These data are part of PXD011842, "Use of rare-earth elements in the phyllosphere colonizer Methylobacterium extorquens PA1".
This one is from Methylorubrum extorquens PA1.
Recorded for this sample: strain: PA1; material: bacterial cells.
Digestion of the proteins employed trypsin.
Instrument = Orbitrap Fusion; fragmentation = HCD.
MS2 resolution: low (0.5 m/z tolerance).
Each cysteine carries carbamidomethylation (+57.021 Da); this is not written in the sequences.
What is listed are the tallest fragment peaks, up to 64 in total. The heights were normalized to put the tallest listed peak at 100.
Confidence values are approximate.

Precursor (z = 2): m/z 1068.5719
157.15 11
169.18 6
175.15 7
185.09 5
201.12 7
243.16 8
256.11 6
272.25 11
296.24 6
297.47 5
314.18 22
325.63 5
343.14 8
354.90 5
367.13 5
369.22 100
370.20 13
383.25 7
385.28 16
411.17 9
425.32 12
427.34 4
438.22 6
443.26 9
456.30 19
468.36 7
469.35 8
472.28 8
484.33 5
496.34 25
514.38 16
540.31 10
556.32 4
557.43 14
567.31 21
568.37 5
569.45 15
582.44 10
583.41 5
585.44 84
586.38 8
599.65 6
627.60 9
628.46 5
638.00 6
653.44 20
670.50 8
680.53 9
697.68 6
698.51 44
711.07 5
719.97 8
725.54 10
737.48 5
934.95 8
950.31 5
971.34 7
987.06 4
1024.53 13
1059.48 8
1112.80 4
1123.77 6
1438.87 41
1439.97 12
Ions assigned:
* 175.15 = y1 +R
* 272.25 = y2 +P
* 369.22 = y3 +P
* 468.36 = y4 +V
* 725.54 = y6 +EQ
* 1024.53 = y9 +GEI
* 1123.77 = y10 +V
* 1438.87 = y13 +PAF
* 719.97 = y13^2
* 201.12 = b2 +EA
* 314.18 = b3 +L
* 443.26 = b4 +E
* 514.38 = b5 +A
* 585.44 = b6 +A
* 698.51 = b7 +L
* 1112.80 = b11
* 157.15 = y1-H2O
* 296.24 = b3-H2O
* 425.32 = b4-H2O
* 496.34 = b5-H2O
* 567.31 = b6-H2O
* 680.53 = b7-H2O
* 557.43 = a6
* 670.50 = a7
* 370.20 = y3 iso1
* 568.37 = b6-H2O iso1
* 586.38 = b6 iso1
* 1439.97 = y13 iso1
Shortlist:
1. EALEAALPAFVGEIEQVPPR (confident)
Modified residues: none
Chemical formula: C97H154N24O30
Matched intensity: 66%
Backbone bonds with an ion: 13 of 19
Protein: tRNA pseudouridine synthase B (truB, A0A2N9AQS3)
Order not shown by the fragments: E1-A2, P8-F10, G12-I14, E15-Q16